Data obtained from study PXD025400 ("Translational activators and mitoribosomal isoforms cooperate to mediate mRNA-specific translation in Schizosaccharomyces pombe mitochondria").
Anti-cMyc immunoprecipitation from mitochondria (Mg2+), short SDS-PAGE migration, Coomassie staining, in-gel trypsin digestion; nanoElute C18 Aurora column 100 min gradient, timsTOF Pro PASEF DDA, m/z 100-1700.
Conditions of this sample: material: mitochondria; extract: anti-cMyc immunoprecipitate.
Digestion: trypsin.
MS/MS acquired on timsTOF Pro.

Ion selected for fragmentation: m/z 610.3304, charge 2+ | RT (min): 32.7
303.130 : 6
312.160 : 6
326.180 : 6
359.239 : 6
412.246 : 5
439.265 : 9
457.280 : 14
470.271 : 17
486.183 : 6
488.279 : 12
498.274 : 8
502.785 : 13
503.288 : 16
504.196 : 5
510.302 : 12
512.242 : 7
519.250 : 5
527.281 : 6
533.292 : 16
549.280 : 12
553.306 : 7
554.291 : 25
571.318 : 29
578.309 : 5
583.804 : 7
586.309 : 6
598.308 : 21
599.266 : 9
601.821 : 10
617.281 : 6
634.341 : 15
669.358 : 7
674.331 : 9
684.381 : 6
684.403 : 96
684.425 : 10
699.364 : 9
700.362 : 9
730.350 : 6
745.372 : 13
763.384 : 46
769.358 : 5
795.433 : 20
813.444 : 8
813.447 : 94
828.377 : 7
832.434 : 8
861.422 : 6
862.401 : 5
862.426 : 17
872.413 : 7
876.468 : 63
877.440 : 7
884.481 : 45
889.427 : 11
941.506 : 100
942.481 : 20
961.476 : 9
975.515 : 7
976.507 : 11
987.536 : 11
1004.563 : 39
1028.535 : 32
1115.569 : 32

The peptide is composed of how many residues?
It has 11 residues.

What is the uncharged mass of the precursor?
Multiplying (m/z − 1.00728) by 2 gives a neutral mass of 1218.646 Da.

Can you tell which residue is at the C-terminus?
Lysine, K.

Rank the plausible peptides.
* SQKLETSDALK	99%

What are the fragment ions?
y5 533.292, y6 +T 634.341, y7 +E 763.384, y8 +L 876.468, y9 +K 1004.563, y9++ 502.785, b4 457.280, b8 889.427, y7-H2O 745.372, y9-NH3 987.536, b3-H2O 326.180, b4-H2O 439.265, b6-H2O 669.358, precursor-NH3++ 601.821

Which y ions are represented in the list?
y5, y6, y7, y8 and y9.